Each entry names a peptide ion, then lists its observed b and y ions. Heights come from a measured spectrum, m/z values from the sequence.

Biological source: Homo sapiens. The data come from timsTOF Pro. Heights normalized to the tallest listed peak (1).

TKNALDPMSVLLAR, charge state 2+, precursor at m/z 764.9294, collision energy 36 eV
(230.15;0.20) b2
(246.16;0.24) y2
(344.19;0.61) b3
(359.24;0.09) y3
(415.23;0.23) b4
(528.31;0.75) b5
(571.39;0.74) y5
(643.34;0.75) b6
(658.42;0.31) y6
(789.47;0.33) y7
(886.52;1.00) y8
(1001.54;0.60) y9
(1057.53;0.23) b10
(1114.63;0.19) y10
(1170.62;0.44) b11
(1185.67;0.20) y11
(1283.70;0.37) b12
(1299.71;0.48) y12

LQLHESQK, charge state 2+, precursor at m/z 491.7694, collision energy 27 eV
(242.15;0.65) b2
(275.17;0.62) y2
(362.20;0.36) y3
(491.25;0.55) y4
(492.29;0.68) b4
(621.34;0.39) b5
(628.30;0.92) y5
(708.37;0.74) b6
(741.39;1.00) y6
(836.43;0.35) b7
(869.45;0.41) y7

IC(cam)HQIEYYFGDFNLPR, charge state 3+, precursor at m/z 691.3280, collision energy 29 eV
(272.17;0.38) y2
(323.69;0.51) y5++
(381.20;0.50) y6++
(391.19;0.37) b6++
(411.18;0.38) b3
(472.72;0.19) b7++
(483.25;0.38) y8++
(499.30;0.34) y4
(539.24;0.35) b4
(554.25;0.49) b8++
(627.78;0.70) b9++
(646.31;0.35) y10++
(646.37;0.37) y5
(652.32;0.28) b5
(713.81;0.39) b11++
(761.39;0.09) y6
(781.37;0.07) b6
(818.42;1.00) y7
(944.43;0.83) b7
(965.48;0.35) y8
(1107.49;0.20) b8
(1254.56;0.07) b9
(1291.61;0.57) y10
(1426.61;0.30) b11

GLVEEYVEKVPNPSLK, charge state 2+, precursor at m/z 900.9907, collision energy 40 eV
(270.18;0.51) b3
(399.22;0.69) b4
(444.28;0.75) y4
(528.27;0.61) b5
(558.32;0.55) y5
(655.38;0.66) y6
(691.33;0.30) b6
(754.45;1.00) y7
(790.40;0.20) b7
(882.54;0.25) y8
(1011.58;0.23) y9
(1047.54;0.25) b9
(1110.65;0.10) y10
(1146.60;0.29) b10
(1273.72;0.33) y11
(1357.70;0.73) b12
(1402.76;0.10) y12
(1654.87;0.11) b15

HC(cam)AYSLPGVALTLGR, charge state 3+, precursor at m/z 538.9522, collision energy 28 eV
(446.27;0.43) y4
(532.20;0.35) b4
(542.33;0.97) y11++
(559.36;0.33) y5
(619.23;0.68) b5
(630.39;1.00) y6
(732.31;0.14) b6
(985.46;0.41) b9

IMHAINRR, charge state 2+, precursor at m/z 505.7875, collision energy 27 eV
(382.19;1.00) b3
(453.23;0.40) b4
(558.35;0.72) y4
(566.31;0.54) b5
(629.38;0.57) y5
(766.44;0.34) y6
(836.46;0.34) b7

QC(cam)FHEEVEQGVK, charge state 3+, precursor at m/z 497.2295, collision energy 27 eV
(246.18;0.44) y2
(303.20;0.36) y3
(431.26;0.36) y4
(527.76;1.00) y9++
(560.30;0.44) y5
(573.22;0.35) b4
(601.30;0.42) y10++
(659.37;0.65) y6
(788.41;0.16) y7
(917.46;0.60) y8

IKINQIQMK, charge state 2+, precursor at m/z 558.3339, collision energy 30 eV
(278.15;0.90) y2
(355.27;0.51) b3
(406.21;0.35) y3
(469.31;0.18) b4
(519.30;0.42) y4
(597.37;0.41) b5
(647.35;1.00) y5
(710.46;0.27) b6
(761.40;0.50) y6
(874.48;0.32) y7
(969.55;0.24) b8
(1002.58;0.35) y8

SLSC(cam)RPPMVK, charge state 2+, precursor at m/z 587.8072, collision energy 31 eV
(201.12;0.60) b2
(246.18;0.72) y2
(448.19;0.52) b4
(474.27;0.16) y4
(571.33;0.39) y5
(604.29;0.61) b5
(701.34;0.56) b6
(727.43;0.34) y6
(887.46;0.59) y7
(929.43;1.00) b8
(974.49;0.89) y8
(1028.50;0.54) b9
(1087.58;0.08) y9

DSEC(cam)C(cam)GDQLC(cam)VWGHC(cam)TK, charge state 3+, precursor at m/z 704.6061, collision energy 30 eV
(301.64;0.59) y5++
(332.11;0.14) b3
(492.14;0.50) b4
(524.23;0.76) y8++
(545.25;0.46) y4
(602.27;0.59) y5
(652.17;0.12) b5
(702.31;0.45) y11++
(730.82;0.50) y12++
(788.35;0.51) y6
(810.84;1.00) y13++
(887.42;0.55) y7
(890.85;0.74) y14++
(1160.53;0.19) y9
(1225.39;0.42) b10
(1324.46;0.32) b11

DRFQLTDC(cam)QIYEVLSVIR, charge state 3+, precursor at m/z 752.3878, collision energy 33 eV
(272.14;0.27) b2
(288.20;0.57) y2
(387.27;0.08) y3
(419.20;0.43) b3
(438.71;0.69) b7++
(474.30;1.00) y4
(489.78;0.73) y8++
(518.73;0.54) b8++
(546.33;0.09) y9++
(547.26;0.43) b4
(582.76;0.08) b9++
(587.39;0.72) y5
(639.30;0.60) b10++
(660.35;0.81) b5
(686.46;0.21) y6
(720.83;0.42) b11++
(747.88;0.18) y12++
(761.39;0.74) b6
(785.35;0.54) b12++
(815.50;0.08) y7
(834.89;0.43) b13++
(876.42;0.37) b7
(891.43;0.52) b14++
(978.56;0.69) y8
(1036.45;0.24) b8
(1091.65;0.20) y9
(1164.51;0.32) b9
(1219.70;0.33) y10
(1277.59;0.49) b10
(1379.74;0.35) y11
(1440.66;0.17) b11
(1494.76;0.20) y12

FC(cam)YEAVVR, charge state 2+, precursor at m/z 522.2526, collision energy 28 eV
(274.19;0.38) y2
(308.11;0.67) b2
(373.26;0.13) y3
(444.29;0.47) y4
(573.34;0.47) y5
(736.40;1.00) y6
(770.32;0.08) b6
(896.43;0.13) y7